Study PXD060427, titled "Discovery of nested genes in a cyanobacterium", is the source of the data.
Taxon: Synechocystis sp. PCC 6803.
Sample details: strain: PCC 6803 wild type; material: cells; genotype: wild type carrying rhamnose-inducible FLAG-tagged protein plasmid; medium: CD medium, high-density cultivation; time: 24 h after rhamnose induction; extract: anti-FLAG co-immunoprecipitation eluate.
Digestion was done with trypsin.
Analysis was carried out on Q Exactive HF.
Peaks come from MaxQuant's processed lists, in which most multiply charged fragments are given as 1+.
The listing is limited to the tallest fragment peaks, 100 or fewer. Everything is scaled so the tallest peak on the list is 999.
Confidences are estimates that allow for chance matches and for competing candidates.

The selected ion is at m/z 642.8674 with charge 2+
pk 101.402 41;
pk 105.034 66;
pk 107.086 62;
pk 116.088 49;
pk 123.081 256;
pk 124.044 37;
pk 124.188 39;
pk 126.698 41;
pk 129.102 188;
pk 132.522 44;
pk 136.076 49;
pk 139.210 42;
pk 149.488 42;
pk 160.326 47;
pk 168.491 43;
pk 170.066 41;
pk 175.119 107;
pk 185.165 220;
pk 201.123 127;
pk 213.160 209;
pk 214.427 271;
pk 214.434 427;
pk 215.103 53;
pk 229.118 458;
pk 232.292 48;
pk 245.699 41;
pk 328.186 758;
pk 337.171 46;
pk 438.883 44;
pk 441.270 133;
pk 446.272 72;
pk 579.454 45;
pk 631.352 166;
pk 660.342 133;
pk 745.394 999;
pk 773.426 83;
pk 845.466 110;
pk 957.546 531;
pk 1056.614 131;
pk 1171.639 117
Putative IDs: {"IDVLVNNAGITR": "99%"}
Mods: none
Chemical formula: C55H97N17O18
Calculated mass: 1283.7197 Da
Explained intensity: 64%
Bond coverage: 8 of 11
Organism: Synechocystis sp.
Measured neutral mass: 1283.720 Da
Stretches of unproven order: N7-A8, G9-T11
Peak identities: 175.119 is y1 +R; 446.272 is y4 +GIT; 631.352 is y6 +NA; 745.394 is y7 +N; 957.546 is y9 +LV; 1056.614 is y10 +V; 1171.639 is y11 +D; 229.118 is b2 +ID; 328.186 is b3 +V; 441.270 is b4 +L; 201.123 is a2; 185.165 is VL-CO internal; 213.160 is VL internal; 215.103 is DV internal